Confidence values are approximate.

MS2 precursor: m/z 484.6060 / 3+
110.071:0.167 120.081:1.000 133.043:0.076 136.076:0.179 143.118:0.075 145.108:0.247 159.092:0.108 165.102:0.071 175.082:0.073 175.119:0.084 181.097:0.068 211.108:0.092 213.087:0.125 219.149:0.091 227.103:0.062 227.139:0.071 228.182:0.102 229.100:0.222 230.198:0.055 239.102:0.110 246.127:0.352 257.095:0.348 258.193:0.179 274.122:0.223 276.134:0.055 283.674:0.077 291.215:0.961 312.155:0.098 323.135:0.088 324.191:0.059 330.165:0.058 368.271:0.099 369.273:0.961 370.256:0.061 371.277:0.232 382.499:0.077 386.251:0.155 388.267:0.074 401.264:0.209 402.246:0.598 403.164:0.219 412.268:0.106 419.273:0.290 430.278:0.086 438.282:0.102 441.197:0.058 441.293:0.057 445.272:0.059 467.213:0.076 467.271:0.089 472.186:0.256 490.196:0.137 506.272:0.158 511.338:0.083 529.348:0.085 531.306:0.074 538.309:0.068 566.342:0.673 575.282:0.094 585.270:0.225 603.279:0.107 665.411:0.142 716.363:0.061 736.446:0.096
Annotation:
mz,ion
291.215,y1 +K(itraq4)
419.273,y2 +Q
566.342,y3 +F
283.674,y3++
665.411,y4 +V
736.446,y5 +A
274.122,b2 +C(cam)I
403.164,b3 +E
490.196,b4 +S
603.279,b5 +L
716.363,b6 +I
401.264,y2-H2O
402.246,y2-NH3
472.186,b4-H2O
585.270,b5-H2O
133.043,a1
246.127,a2
575.282,a5
276.134,int(FQ)
312.155,int(IES-H2O)
330.165,int(IES)
120.081,imm(F)
145.108,cleaved tag
Best match: C(cam)IESLIAVFQK(itraq4)
Probability correct: 0.99
Precursor error: -1.0 ppm
Bonds covered: 9 of 10
Organism: Mus musculus
Measured neutral mass: 1450.796 Da
Residues the ladder does not order: C1-I2

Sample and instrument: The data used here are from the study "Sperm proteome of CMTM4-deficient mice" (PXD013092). The biological source of the sample is Mus musculus. The sample: material: sperm; itraq mix: Cmtm4 knockout and wild type. Digestion of the proteins employed trypsin. Acquisition was done on Q Exactive.